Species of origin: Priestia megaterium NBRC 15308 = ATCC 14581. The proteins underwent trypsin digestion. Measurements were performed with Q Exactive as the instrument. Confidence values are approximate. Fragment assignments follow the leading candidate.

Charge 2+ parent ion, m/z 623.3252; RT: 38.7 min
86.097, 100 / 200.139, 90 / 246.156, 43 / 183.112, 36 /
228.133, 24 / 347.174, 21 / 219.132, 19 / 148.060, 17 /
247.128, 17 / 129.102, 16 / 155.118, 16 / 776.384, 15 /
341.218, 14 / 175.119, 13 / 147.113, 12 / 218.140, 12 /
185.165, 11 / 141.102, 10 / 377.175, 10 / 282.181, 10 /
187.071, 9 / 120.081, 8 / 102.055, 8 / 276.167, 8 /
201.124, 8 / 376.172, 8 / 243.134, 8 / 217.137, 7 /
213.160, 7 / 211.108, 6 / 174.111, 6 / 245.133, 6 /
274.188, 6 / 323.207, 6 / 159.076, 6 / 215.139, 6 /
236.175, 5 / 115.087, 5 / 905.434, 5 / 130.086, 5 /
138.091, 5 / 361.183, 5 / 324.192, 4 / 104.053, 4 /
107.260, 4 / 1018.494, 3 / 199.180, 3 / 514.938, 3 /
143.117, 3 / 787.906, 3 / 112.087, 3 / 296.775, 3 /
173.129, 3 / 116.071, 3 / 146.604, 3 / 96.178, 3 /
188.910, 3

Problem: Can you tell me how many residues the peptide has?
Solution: Its length is 11 residues.

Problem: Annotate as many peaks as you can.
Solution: 175.119 y1; 246.156 y2; 361.183 y3; 776.384 y7; 905.434 y8; 228.133 b2; 341.218 b3; 211.108 b2-NH3; 323.207 b3-H2O; 324.192 b3-NH3; 200.139 a2; 159.076 internal DA-CO; 187.071 internal DA; 215.139 internal TI; 243.134 internal IE; 86.097 L/I immonium; 102.055 E immonium; 112.087 R-NH3 immonium

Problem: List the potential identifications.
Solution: {"NLIESNTIDAR": "99%"}